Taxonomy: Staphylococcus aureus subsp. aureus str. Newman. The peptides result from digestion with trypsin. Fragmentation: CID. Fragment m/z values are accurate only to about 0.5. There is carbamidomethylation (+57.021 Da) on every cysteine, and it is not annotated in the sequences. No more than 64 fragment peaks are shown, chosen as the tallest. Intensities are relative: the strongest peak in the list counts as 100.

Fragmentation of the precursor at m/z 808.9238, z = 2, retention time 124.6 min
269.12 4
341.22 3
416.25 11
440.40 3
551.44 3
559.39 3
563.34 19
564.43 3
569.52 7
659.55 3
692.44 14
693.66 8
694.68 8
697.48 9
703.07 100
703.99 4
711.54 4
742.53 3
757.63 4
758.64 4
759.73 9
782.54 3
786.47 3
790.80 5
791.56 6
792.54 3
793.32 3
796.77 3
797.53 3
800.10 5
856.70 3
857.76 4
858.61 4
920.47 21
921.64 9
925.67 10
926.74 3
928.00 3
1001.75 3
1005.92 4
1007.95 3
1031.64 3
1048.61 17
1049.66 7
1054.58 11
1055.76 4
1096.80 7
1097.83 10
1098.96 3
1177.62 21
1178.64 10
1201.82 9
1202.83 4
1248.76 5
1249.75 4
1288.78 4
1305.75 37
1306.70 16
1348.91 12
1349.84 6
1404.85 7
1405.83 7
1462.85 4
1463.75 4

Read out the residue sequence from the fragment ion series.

The precursor at m/z 808.9238 with charge 2+ has a neutral mass of 1615.833 Da.

With water plus a proton (19.018) as the starting point, the y ladder from the C-terminus reads:
y2 269.12: +250.10 = perhaps H + L/I, or S + Y (order unknown)
y3 416.25: +147.13 = F
y4 563.34: +147.09 = F
y5 692.44: +129.10 = E
y7 920.47: +228.03 = perhaps D + L/I, or E + V, or M + P, or N + N (order unknown)
y8 1048.61: +128.14 = K/Q
y9 1177.62: +129.01 = E
y10 1248.76: +71.14 = A
y11 1305.75: +56.99 = G
y12 1404.85: +99.10 = V
Beyond the last y ion, up to the whole peptide (MH+): 211.99 = perhaps D + P, or L/I + V (order unknown)

b ions: N-terminus first, starting mass one proton (1.007):
b? 440.40: +439.39 = residues left unassigned
b? 569.52: +129.12 = E
b? 697.48: +127.96 = K/Q
b? 925.67: +228.19 = perhaps D + L/I, or E + V, or M + P, or N + N (order unknown)
b? 1054.58: +128.91 = E
b? 1201.82: +147.24 = F
b? 1348.91: +147.09 = F
b? 1462.85: +113.94 = N
Last b ion to MH+ minus water: 135.98 = residues left unassigned

So far the sequence reads (211.99 Da)VGAE(K/Q)(228.19 Da)EFFN(135.98 Da), with masses in place of the unread parts.

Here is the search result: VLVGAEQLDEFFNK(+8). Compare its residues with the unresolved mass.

Gap 211.99 -> VL (212.152)
Gap 228.19 -> LD (228.111)
Gap 135.98 -> K(+8) (136.109)
Total: 1615.834 Da calculated, 1615.833 Da from the precursor.

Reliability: very strong, 99%
Interpreted peaks:
y2 269.12
y3 416.25
y4 563.34
y5 692.44
y7 920.47
y8 1048.61
y9 1177.62
y10 1248.76
y11 1305.75
y12 1404.85
y12²⁺ 703.07
y13²⁺ 759.73
b5 440.40
b6 569.52
b7 697.48
b9 925.67
b10 1054.58
b11 1201.82
b12 1348.91
b13 1462.85
y8-NH3 1031.64
y11-NH3 1288.78
b6-H2O 551.44
a4 341.22
a8 782.54
parent-H2O²⁺ 800.10
y4 M+1 564.43
y7 M+1 921.64
b9 M+1 926.74
y8 M+1 1049.66
b10 M+1 1055.76
y9 M+1 1178.64
b11 M+1 1202.83
y10 M+1 1249.75
y11 M+1 1306.70
b12 M+1 1349.84
y12 M+1 1405.83